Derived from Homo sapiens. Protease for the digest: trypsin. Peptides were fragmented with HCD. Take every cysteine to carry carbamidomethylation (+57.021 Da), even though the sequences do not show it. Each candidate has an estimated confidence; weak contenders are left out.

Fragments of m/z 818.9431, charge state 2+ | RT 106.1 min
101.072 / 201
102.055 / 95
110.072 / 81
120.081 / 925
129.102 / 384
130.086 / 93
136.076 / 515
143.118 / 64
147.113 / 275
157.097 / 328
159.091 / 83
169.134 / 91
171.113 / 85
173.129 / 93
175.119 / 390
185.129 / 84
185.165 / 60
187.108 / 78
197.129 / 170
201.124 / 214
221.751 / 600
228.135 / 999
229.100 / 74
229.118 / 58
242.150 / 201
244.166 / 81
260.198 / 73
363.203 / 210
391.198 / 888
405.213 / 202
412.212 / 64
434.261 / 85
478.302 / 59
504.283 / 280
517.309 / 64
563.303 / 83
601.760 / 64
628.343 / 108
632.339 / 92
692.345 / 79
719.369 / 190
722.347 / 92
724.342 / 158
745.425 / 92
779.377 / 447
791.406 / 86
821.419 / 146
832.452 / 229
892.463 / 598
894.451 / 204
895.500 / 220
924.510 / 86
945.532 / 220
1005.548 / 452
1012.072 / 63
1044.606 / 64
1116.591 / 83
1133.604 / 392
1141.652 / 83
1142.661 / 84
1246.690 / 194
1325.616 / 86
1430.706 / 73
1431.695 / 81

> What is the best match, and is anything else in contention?
#1 [Carbamyl]-LAYLQILSEETSVK | 99%

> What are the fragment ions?
147.11 (y1), 434.26 (y4), 563.30 (y5), 692.35 (y6), 779.38 (y7), 892.46 (y8), 1005.55 (y9), 1133.60 (y10), 1246.69 (y11), 157.10 (b1), 228.14 (b2), 391.20 (b3), 504.28 (b4), 632.34 (b5), 745.43 (b6), 130.09 (y1-NH3), 129.10 (a1), 363.20 (a3), 173.13 (internal LS-CO), 187.11 (internal SV), 201.12 (internal LS), 242.15 (internal LQ), 405.21 (internal YLQ), 101.07 (imm. Q), 102.06 (imm. E), 136.08 (imm. Y)

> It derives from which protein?
Interferon-induced, double-stranded RNA-activated protein kinase (EIF2AK2, P19525), residues 160 to 173.